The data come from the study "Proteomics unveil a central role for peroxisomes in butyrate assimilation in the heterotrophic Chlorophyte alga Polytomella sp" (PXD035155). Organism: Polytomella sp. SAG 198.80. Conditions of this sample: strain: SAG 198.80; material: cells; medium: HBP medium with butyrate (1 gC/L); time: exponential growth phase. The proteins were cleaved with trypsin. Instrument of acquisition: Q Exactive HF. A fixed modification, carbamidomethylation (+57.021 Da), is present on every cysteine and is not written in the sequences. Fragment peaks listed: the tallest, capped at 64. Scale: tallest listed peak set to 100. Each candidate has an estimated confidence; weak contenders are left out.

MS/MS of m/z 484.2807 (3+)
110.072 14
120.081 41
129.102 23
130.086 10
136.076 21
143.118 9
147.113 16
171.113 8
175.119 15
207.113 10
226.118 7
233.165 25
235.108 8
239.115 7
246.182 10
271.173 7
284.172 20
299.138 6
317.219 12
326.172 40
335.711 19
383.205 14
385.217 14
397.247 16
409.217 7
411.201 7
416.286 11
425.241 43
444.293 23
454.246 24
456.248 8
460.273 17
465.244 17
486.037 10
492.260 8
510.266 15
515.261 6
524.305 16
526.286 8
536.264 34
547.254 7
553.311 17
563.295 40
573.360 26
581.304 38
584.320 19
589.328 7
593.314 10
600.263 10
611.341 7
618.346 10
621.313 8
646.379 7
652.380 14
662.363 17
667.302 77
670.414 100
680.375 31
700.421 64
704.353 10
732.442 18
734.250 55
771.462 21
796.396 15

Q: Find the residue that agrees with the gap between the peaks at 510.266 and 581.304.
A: The separation is 71.038, consistent with alanine (A) at residue mass 71.037.

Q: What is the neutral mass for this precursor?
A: Multiplying (m/z − 1.00728) by 3 gives a neutral mass of 1449.820 Da.

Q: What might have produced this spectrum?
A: GLTHTAVTPLDVVK - confident, 99%

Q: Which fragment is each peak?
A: 670.414 = y6, 425.241 = PLDV internal, 326.172 = PLD internal, 563.295 = b6-H2O, 581.304 = b6, 680.375 = b7, 573.360 = y5, 129.102 = y1-H2O, 771.462 = y7, 335.711 = y6++, 662.363 = b7-H2O, 460.273 = y4, 553.311 = a6, 147.113 = y1, 524.305 = PLDVV internal, 510.266 = b5, 110.072 = immonium H, 652.380 = a7, 246.182 = y2, 130.086 = y1-NH3, 143.118 = a2, 171.113 = b2, 492.260 = b5-H2O, 409.217 = b4, 411.201 = THTA internal

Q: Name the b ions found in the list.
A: b2, b4, b5, b6 and b7.

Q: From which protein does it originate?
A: Mitochondrial phosphate carrier protein (PPAR00522_LOCUS16904, A0A7S0V9K2, Polytomella parva), residues 63 to 76.

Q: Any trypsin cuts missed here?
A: None.